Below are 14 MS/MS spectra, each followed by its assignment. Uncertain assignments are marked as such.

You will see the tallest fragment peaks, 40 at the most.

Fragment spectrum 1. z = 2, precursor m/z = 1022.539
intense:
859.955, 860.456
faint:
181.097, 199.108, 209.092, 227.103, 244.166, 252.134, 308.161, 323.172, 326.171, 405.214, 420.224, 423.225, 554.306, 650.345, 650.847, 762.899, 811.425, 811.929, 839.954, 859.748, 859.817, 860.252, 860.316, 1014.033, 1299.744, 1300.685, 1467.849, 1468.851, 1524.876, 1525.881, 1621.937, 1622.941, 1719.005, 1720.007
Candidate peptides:
1) (+42.01)-SPVPPGPAPPLQFYPQGPR: 0.90
Marked peaks: 554.31 y5, 650.35 y11++, 762.90 y14++ +GPA, 811.43 y15++ +P, 859.96 y16++ +P, 227.10 b2 +(+42.01)-SP, 326.17 b3 +V, 423.23 b4 +P, 209.09 b2-H2O, 308.16 b3-H2O, 405.21 b4-H2O, 199.11 a2, 1014.03 parent-NH3++, 252.13 int. PPG, 323.17 int. PGPA, 420.22 int. PPGPA, 650.85 y11++ 13C, 811.93 y15++ 13C, 860.46 y16++ 13C

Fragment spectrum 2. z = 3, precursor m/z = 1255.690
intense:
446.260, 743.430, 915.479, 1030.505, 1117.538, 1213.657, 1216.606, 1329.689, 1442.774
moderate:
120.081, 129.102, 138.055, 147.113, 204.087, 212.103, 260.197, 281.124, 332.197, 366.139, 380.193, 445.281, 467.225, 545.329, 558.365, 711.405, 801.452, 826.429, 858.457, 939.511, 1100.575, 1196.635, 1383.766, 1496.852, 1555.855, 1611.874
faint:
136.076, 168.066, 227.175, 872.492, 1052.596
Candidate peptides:
1) AIFILNEANNLGLLDPNSVSLIILVSDGDPTVGELK with an M+1 precursor: 0.90
Marked peaks: 147.11 y1 +K, 260.20 y2 +L, 446.26 y4 +GE, 545.33 y5 +V, 743.43 y7 +PT, 858.46 y8 +D, 915.48 y9 +G, 1030.51 y10 +D, 1117.54 y11 +S, 1216.61 y12 +V, 1329.69 y13 +L, 1442.77 y14 +I, 1555.86 y15 +I, 332.20 b3 +AIF, 445.28 b4 +I, 558.37 b5 +L, 801.45 b7 +NE, 872.49 b8 +A, 1100.58 b10 +NN, 1213.66 b11 +L, 1383.77 b13 +GL, 1496.85 b14 +L, 1611.87 b15 +D, 129.10 y1-H2O, 1196.64 b11-NH3, 212.10 int. PN, 227.18 int. IL, 120.08 Imm-F

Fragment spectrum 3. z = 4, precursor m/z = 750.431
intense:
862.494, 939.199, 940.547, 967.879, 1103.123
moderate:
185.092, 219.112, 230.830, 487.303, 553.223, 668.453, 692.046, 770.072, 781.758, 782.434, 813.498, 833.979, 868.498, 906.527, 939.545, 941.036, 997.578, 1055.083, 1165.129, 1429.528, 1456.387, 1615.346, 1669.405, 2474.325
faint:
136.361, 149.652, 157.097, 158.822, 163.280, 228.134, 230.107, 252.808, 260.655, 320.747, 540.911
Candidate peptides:
1) PSVLFLHPDLGVGGAERLVLDAALALQAR: 0.90
Marked peaks: 487.30 y4, 813.50 y8, 833.98 y16++, 862.49 y17++ +G, 940.55 y19++ +GV, 1103.12 y22++ +PDL, 967.88 y28+++, 185.09 b2 +PS, 157.10 a2

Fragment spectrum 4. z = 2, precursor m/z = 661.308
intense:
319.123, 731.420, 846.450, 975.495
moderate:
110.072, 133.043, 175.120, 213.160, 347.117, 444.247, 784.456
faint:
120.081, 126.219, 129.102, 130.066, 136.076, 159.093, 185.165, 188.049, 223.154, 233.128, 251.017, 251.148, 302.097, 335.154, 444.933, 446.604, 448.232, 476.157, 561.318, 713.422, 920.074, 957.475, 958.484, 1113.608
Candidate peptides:
1) C(+57.02)WEN(+0.98)GIILC(+57.02)R: 0.99
Marked peaks: 175.12 y1 +R, 335.15 y2 +C(+57.02), 448.23 y3 +L, 561.32 y4 +I, 731.42 y6 +GI, 846.45 y7 +N(+0.98), 975.50 y8 +E, 347.12 b2 +C(+57.02)W, 476.16 b3 +E, 957.48 y8-H2O, 958.48 y8-NH3, 133.04 a1, 319.12 a2, 302.10 int. EN(+0.98)G, 159.09 Imm-W

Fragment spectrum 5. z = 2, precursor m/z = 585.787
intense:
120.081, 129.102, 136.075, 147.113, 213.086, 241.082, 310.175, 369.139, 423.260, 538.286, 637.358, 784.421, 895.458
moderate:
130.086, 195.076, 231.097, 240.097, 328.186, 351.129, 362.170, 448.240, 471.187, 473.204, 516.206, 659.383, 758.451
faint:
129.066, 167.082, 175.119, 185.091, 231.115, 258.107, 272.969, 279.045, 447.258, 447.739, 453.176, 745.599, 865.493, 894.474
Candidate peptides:
1) Q(+0.98)EQFVDLYK: 0.85
2) QEQ(+0.98)FVDLYK: 0.10
Too few site-determining ions to place the modification firmly.
Marked peaks, assuming the first: 147.11 y1 +K, 310.18 y2 +Y, 423.26 y3 +L, 538.29 y4 +D, 637.36 y5 +V, 784.42 y6 +F, 129.10 y1-H2O, 130.09 y1-NH3, 894.47 y7-H2O, 895.46 y7-NH3, 447.74 y7-H2O++, 241.08 b2-H2O, 369.14 b3-H2O, 516.21 b4-H2O, 231.10 a2, 240.10 int. EQ-H2O, 258.11 int. EQ, 328.19 int. VDL, 362.17 int. FVD, 120.08 Imm-F, 136.08 Imm-Y

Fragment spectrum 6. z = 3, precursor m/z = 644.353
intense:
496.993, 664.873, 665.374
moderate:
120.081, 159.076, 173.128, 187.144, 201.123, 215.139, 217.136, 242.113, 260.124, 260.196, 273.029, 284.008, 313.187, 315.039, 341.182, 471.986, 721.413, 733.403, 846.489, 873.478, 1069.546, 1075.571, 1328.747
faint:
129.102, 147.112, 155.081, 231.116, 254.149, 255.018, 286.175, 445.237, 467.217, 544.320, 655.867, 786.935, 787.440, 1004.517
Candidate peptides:
1) TGTVMIPGVTQLTEKDLK: 0.99
Marked peaks: 147.11 y1 +K, 260.20 y2 +L, 733.40 y6, 846.49 y7 +L, 1328.75 y12, 664.87 y12++, 721.41 y13++ +I, 786.94 y14++ +M, 159.08 b2 +TG, 260.12 b3 +T, 129.10 y1-H2O, 655.87 y12-H2O++, 242.11 b3-H2O, 341.18 b4-H2O, 254.15 int. PGV, 665.37 y12++ 13C, 787.44 y14++ 13C

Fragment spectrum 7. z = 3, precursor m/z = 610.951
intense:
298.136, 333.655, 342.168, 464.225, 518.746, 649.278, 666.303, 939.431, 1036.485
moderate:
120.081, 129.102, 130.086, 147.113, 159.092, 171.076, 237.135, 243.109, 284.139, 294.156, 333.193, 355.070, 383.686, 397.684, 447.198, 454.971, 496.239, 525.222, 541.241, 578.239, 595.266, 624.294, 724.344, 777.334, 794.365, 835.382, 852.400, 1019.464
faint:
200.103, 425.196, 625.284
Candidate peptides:
1) (+42.01)-EVHGMAQPSQNNYWK: 0.90
Marked peaks: 147.11 y1 +K, 333.19 y2 +W, 724.34 y5 +NNY, 852.40 y6 +Q, 939.43 y7 +S, 1036.49 y8 +P, 518.75 y8++, 129.10 y1-H2O, 130.09 y1-NH3, 1019.46 y8-NH3, 447.20 b4-H2O, 578.24 b5-H2O, 649.28 b6-H2O, 777.33 b7-H2O, 200.10 int. AQ, 237.14 int. VH, 243.11 int. QN, 294.16 int. VHG, 425.20 int. VHGM, 541.24 int. PSQNN, 159.09 Imm-W

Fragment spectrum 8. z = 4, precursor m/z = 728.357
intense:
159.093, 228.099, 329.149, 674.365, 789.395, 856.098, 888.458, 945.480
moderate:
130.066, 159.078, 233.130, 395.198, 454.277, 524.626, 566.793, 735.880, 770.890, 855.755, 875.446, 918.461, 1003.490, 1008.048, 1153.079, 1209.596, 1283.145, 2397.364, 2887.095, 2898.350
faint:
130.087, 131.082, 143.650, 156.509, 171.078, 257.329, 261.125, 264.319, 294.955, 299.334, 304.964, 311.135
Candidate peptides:
1) TGSTPYWIVRNSWGSSWGVDGYAHVK: 0.60
Marked peaks: 454.28 y4, 674.37 y6 +GY, 789.40 y7 +D, 395.20 y7++, 888.46 y8 +V, 945.48 y9 +G, 159.08 b2 +TG, 130.09 y1-NH3, 228.10 b3-H2O, 329.15 b4-H2O, 131.08 a2, 233.13 int. PY-CO, 261.13 int. PY, 159.09 Imm-W

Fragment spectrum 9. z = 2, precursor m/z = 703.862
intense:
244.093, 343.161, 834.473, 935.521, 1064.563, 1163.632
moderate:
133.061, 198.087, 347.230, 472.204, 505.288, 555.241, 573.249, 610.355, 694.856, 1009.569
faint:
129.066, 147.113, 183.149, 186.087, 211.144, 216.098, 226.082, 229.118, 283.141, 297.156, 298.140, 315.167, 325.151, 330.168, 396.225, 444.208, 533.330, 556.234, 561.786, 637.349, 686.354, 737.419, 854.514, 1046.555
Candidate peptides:
1) N(+0.98)QVETPGFSVSIK: 0.70
2) NQ(+0.98)VETPGFSVSIK: 0.30
Too few site-determining ions to place the modification firmly.
Marked peaks, assuming the first: 147.11 y1 +K, 347.23 y3 +SI, 533.33 y5 +SV, 737.42 y7 +GF, 834.47 y8 +P, 935.52 y9 +T, 1064.56 y10 +E, 1163.63 y11 +V, 244.09 b2 +N(+0.98)Q, 343.16 b3 +V, 472.20 b4 +E, 573.25 b5 +T, 1046.56 y10-H2O, 637.35 y12-H2O++, 226.08 b2-H2O, 325.15 b3-H2O, 555.24 b5-H2O, 216.10 a2, 315.17 a3, 444.21 a4, 694.86 parent-H2O++, 229.12 int. VE, 330.17 int. VET

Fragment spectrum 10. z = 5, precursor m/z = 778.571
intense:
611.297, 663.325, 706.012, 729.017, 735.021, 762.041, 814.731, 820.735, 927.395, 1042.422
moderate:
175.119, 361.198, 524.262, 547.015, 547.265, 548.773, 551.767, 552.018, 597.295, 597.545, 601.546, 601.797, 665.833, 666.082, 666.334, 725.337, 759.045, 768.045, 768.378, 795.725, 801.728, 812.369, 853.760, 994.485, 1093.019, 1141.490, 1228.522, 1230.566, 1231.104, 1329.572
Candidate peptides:
1) HNVRLHSHDVRYGSGSGQQSVTGVTSVDDSNSYWR with an M+1 precursor: 0.90
Marked peaks: 175.12 y1 +R, 361.20 y2 +W, 524.26 y3 +Y, 611.30 y4 +S, 725.34 y5 +N, 812.37 y6 +S, 927.40 y7 +D, 1042.42 y8 +D, 1141.49 y9 +V, 1228.52 y10 +S, 1329.57 y11 +T, 548.77 b9++, 994.49 b18++, 663.33 b18+++, 706.01 b19+++ +Q, 735.02 b20+++ +S, 768.05 b21+++ +V, 801.73 b22+++ +T, 820.74 b23+++ +G, 853.76 b24+++ +V, 1093.02 b20-H2O++, 768.38 b21+++ 13C

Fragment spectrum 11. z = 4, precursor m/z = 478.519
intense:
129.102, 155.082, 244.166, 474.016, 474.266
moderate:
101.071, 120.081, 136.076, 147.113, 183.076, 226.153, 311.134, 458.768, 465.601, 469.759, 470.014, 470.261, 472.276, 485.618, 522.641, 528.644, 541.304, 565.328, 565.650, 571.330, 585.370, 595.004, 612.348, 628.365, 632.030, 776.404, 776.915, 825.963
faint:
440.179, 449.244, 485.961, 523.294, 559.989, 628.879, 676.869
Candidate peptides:
1) QAQEAKGEKKDLLEVPK: 0.99
Marked peaks: 147.11 y1 +K, 244.17 y2 +P, 472.28 y4 +EV, 585.37 y5 +L, 628.37 y11++, 485.62 y13+++ +AK, 528.64 y14+++ +E, 571.33 y15+++ +Q, 595.00 y16+++ +A, 129.10 y1-H2O, 226.15 y2-H2O, 183.08 b2-NH3, 311.13 b3-NH3, 440.18 b4-NH3, 776.40 b14-NH3++, 101.07 a1, 474.02 parent-H2O++++, 474.27 parent-NH3++++

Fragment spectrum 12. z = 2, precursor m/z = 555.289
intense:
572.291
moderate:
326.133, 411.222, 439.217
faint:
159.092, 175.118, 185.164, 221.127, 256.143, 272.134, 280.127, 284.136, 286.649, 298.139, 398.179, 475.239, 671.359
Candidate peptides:
1) (-17.03)-QDVLVPWNR: 0.99
Marked peaks: 175.12 y1 +R, 475.24 y3 +WN, 572.29 y4 +P, 286.65 y4++, 671.36 y5 +V, 326.13 b3 +(-17.03)-QDV, 439.22 b4 +L, 272.13 y2-NH3, 298.14 a3, 411.22 a4, 256.14 int. PW-CO, 284.14 int. PW, 398.18 int. PWN, 159.09 Imm-W

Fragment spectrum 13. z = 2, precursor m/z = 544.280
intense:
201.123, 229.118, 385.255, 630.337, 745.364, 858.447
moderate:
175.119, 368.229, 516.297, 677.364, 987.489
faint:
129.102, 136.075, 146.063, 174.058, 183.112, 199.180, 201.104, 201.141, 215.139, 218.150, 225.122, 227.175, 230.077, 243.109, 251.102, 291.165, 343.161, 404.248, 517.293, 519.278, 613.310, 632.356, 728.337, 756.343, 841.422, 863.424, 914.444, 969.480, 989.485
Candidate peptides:
1) VELDNMPLR with an M+1 precursor: 0.90
Marked peaks: 175.12 y1 +R, 385.26 y3 +PL, 516.30 y4 +M, 630.34 y5 +N, 745.36 y6 +D, 858.45 y7 +L, 987.49 y8 +E, 229.12 b2 +VE, 368.23 y3-NH3, 613.31 y5-NH3, 728.34 y6-NH3, 841.42 y7-NH3, 969.48 y8-H2O, 201.12 a2, 230.08 int. DN, 343.16 int. LDN

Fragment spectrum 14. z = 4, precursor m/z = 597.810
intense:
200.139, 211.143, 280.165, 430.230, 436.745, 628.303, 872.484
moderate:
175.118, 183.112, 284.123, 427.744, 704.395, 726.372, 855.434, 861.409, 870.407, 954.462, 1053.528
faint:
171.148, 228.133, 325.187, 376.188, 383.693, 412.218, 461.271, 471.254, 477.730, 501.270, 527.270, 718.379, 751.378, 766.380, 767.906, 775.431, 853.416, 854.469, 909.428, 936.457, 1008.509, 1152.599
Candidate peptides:
1) NILDRQDPPSVVVTSHQAPGEK with an M+1 precursor: 0.75
2) NILDRQ(+0.98)DPPSVVVTSHQAPGEK: 0.10
The extra dalton could be deamidation or an isotope peak.
Marked peaks, assuming the first: 430.23 y4, 501.27 y5 +A, 766.38 y7 +HQ, 383.69 y7++, 853.42 y8 +S, 954.46 y9 +T, 477.73 y9++, 1053.53 y10 +V, 527.27 y10++, 1152.60 y11 +V, 718.38 y14++ +PSV, 228.13 b2 +NI, 855.43 b7, 767.91 b14++, 412.22 y4-H2O, 936.46 y9-H2O, 200.14 a2, 284.12 int. PGE

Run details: Sample species: Homo sapiens. Digestion was done with trypsin. Fragmentation was carried out by HCD.